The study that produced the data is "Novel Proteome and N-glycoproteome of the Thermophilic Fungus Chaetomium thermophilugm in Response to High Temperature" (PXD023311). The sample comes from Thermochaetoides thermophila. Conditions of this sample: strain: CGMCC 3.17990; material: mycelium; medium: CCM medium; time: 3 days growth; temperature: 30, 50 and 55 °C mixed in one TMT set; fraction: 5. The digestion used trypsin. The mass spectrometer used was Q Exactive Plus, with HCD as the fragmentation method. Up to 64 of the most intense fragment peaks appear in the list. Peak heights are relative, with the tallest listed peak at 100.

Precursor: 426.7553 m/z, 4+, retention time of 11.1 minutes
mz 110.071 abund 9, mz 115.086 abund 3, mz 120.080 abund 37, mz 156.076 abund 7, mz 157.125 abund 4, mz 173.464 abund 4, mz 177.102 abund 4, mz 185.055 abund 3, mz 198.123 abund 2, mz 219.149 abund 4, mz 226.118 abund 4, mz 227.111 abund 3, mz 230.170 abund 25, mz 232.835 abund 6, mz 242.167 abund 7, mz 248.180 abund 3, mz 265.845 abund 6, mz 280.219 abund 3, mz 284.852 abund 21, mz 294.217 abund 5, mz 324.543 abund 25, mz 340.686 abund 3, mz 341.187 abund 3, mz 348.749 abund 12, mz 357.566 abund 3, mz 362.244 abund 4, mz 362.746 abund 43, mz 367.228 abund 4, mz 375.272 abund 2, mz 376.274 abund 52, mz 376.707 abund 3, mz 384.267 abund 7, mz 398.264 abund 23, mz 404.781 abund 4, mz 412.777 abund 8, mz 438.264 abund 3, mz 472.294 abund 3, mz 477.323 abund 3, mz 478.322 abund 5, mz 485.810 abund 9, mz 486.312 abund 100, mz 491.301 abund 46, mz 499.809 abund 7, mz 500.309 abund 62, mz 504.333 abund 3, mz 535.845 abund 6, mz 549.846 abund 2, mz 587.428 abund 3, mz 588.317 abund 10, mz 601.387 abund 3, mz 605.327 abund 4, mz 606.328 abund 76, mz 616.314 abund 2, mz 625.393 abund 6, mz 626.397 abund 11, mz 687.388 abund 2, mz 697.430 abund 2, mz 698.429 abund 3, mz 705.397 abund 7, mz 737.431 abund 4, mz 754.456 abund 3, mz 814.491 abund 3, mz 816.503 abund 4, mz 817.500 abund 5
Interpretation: [+229.1629]-K[+229.1629]HAGFVN[+0.9840]DK[+229.1629] [very high, 99%]
Modifications: a TMT 6/10/11-plex tag on the N-terminus, a TMT 6/10/11-plex tag on K1, deamidation on N7 and a TMT 6/10/11-plex tag on K9
Chemical formula: C69[13C]12H129N16[15N]3O20
Explained intensity: 58%
Bond coverage: 8 of 8
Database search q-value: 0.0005
From protein: Putative 60S ribosomal protein (CTHT_0070250, G0SHJ6)
Organism: Chaetomium thermophilum
Neutral mass: 1702.992 Da
Peak identities:
mz,ion
376.27,y(1)
491.30,y(2)
606.33,y(3)
705.40,y(4)
587.43,b(1)
294.22,b(1)++
362.75,b(2)++
242.17,b(2)+++
398.26,b(3)++
265.85,b(3)+++
284.85,b(4)+++
500.31,b(5)++
549.85,b(6)++
588.32,y(3)-H2O
687.39,y(4)-H2O
110.07,imm. H
120.08,imm. F
230.17,tag ion